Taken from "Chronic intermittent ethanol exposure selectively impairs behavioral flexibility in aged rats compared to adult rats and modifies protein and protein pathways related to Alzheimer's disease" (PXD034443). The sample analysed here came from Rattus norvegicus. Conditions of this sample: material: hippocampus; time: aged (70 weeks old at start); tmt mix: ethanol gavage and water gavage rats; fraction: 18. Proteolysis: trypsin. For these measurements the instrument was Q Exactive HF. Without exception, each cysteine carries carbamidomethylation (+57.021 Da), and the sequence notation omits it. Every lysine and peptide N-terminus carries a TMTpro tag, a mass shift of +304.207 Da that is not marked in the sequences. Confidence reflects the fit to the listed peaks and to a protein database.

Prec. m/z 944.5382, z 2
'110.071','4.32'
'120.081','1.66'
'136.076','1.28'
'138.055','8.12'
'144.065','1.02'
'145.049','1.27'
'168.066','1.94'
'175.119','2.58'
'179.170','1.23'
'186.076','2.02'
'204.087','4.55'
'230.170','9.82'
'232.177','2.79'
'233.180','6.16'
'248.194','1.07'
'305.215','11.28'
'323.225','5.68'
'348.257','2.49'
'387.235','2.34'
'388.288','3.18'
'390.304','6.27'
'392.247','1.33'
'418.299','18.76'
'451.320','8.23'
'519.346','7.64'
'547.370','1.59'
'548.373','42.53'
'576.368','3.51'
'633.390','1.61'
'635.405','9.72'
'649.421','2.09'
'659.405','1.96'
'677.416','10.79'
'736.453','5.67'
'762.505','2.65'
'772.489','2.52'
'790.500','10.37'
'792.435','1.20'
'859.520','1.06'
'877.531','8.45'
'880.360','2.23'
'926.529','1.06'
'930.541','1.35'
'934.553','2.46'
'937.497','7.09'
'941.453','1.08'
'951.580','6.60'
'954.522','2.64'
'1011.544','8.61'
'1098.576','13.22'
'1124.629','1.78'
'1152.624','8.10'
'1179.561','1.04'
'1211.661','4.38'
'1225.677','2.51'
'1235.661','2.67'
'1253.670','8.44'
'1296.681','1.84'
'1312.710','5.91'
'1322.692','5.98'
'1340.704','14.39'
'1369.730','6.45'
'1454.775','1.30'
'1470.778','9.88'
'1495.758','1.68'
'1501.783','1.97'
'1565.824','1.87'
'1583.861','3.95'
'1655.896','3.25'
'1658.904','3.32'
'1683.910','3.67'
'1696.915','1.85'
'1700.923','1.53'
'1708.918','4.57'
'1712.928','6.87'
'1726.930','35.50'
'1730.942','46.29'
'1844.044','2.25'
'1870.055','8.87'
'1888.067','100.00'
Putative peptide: LTGTLSGW[+31.9898]TSPK (90%)
PTMs: dioxidation on W8
Monoisotopic mass: 1887.0599 Da
Share of listed intensity explained: 63%
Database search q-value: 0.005
Protein match: Aconitate hydratase, mitochondrial (Aco2, Q9ER34)
Location: 234-245
Residues whose order the peaks leave open: none
Annotation:
* 305.215 = cleaved tag
* 390.304 = a1
* 418.299 = b1
* 451.320 = y1
* 519.346 = b2
* 548.373 = y2
* 576.368 = b3
* 635.405 = y3
* 649.421 = a4
* 659.405 = b4-H2O
* 677.416 = b4
* 736.453 = y4
* 762.505 = a5
* 772.489 = b5-H2O
* 790.500 = b5
* 859.520 = b6-H2O
* 877.531 = b6
* 934.553 = b7
* 937.497 = y5-NH3
* 954.522 = y5
* 1011.544 = y6
* 1098.576 = y7
* 1124.629 = a8
* 1152.624 = b8
* 1211.661 = y8
* 1225.677 = a9
* 1235.661 = b9-H2O
* 1253.670 = b9
* 1312.710 = y9
* 1322.692 = b10-H2O
* 1340.704 = b10
* 1369.730 = y10
* 1470.778 = y11
* 1888.067 = precursor